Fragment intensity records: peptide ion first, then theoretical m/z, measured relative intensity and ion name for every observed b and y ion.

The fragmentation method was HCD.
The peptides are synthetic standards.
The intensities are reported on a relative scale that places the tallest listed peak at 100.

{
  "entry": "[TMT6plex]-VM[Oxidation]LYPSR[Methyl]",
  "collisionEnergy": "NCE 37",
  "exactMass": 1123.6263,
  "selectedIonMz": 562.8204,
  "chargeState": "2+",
  "ions": {"189.135": [100, "y(1)+"], "276.167": [3, "y(2)+"], "329.239": [69, "b(1)+"], "373.219": [23, "y(3)+"], "476.274": [20, "b(2)+"], "536.283": [18, "y(4)+"], "589.358": [29, "b(3)+"], "649.367": [22, "y(5)+"], "752.421": [27, "b(4)+"], "796.402": [7, "y(6)+"], "849.474": [1, "b(5)+"], "936.506": [4, "b(6)+"]}
}

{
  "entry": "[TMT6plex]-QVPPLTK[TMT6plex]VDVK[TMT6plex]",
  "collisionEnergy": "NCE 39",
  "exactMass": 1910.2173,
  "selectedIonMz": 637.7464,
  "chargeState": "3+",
  "ions": {"358.229": [100, "b(1)+"], "376.276": [17, "y(1)+"], "457.297": [69, "b(2)+"], "475.344": [39, "y(2)+"], "523.852": [5, "y(5)++"], "554.350": [3, "b(3)+"], "574.376": [8, "y(6)++"], "590.371": [13, "y(3)+"], "611.900": [5, "b(7)++"], "630.918": [4, "y(7)++"], "651.403": [3, "b(4)+"], "661.434": [1, "b(8)++"], "679.445": [21, "y(8)++"], "689.440": [9, "y(4)+"], "718.948": [20, "b(9)++"], "727.971": [92, "y(9)++"], "764.487": [2, "b(5)+"], "777.505": [10, "y(10)++"], "1046.697": [1, "y(5)+"], "1147.745": [2, "y(6)+"], "1357.882": [2, "y(8)+"], "1454.935": [1, "y(9)+"]}
}

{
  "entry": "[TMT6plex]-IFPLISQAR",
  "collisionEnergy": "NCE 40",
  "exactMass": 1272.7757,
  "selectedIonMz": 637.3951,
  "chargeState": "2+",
  "ions": {"175.119": [50, "y(1)+"], "246.156": [7, "y(2)+"], "343.254": [100, "b(1)+"], "374.215": [4, "y(3)+"], "392.737": [3, "y(7)++"], "461.247": [10, "y(4)+"], "490.323": [64, "b(2)+"], "574.331": [8, "y(5)+"], "587.375": [5, "b(3)+"], "687.415": [6, "y(6)+"], "700.460": [41, "b(4)+"], "784.468": [55, "y(7)+"], "813.544": [14, "b(5)+"], "900.576": [7, "b(6)+"], "931.536": [46, "y(8)+"], "1028.634": [2, "b(7)+"]}
}

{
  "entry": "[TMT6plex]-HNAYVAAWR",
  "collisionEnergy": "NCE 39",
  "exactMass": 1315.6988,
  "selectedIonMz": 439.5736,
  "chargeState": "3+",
  "ions": {"175.119": [32, "y(1)+"], "184.118": [11, "b(1)++"], "241.140": [100, "b(2)++"], "276.658": [40, "b(3)++"], "358.190": [2, "b(4)++"], "361.198": [8, "y(2)+"], "367.229": [71, "b(1)+"], "432.235": [18, "y(3)+"], "481.272": [54, "b(2)+"], "503.272": [62, "y(4)+"], "552.309": [43, "b(3)+"], "602.341": [37, "y(5)+"], "715.372": [10, "b(4)+"], "765.404": [12, "y(6)+"], "836.441": [2, "y(7)+"]}
}

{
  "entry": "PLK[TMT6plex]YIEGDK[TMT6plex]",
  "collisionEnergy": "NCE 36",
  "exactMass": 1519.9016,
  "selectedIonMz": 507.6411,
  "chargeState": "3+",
  "ions": {"211.144": [18, "b(2)+"], "284.705": [100, "b(3)++"], "366.236": [31, "b(4)++"], "376.276": [62, "y(1)+"], "491.303": [12, "y(2)+"], "548.324": [49, "y(3)+"], "568.402": [25, "b(3)+"], "655.890": [29, "y(7)++"], "677.367": [94, "y(4)+"], "712.432": [15, "y(8)++"], "731.465": [9, "b(4)+"], "790.451": [19, "y(5)+"], "953.514": [8, "y(6)+"]}
}

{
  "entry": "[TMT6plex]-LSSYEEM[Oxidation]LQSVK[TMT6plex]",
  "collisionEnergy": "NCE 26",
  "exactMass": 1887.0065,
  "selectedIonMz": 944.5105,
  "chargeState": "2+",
  "ions": {"343.254": [100, "b(1)+"], "376.276": [89, "y(1)+"], "430.286": [21, "b(2)+"], "475.344": [23, "y(2)+"], "517.318": [17, "b(3)+"], "562.376": [42, "y(3)+"], "680.382": [15, "b(4)+"], "690.435": [26, "y(4)+"], "803.519": [16, "y(5)+"], "809.424": [36, "b(5)+"], "938.467": [26, "b(6)+"], "950.554": [13, "y(6)+"], "1079.597": [13, "y(7)+"], "1085.502": [12, "b(7)+"], "1198.586": [19, "b(8)+"], "1208.639": [10, "y(8)+"], "1326.645": [17, "b(9)+"], "1371.703": [8, "y(9)+"], "1413.677": [14, "b(10)+"], "1458.735": [10, "y(10)+"], "1512.745": [16, "b(11)+"], "1545.767": [19, "y(11)+"]}
}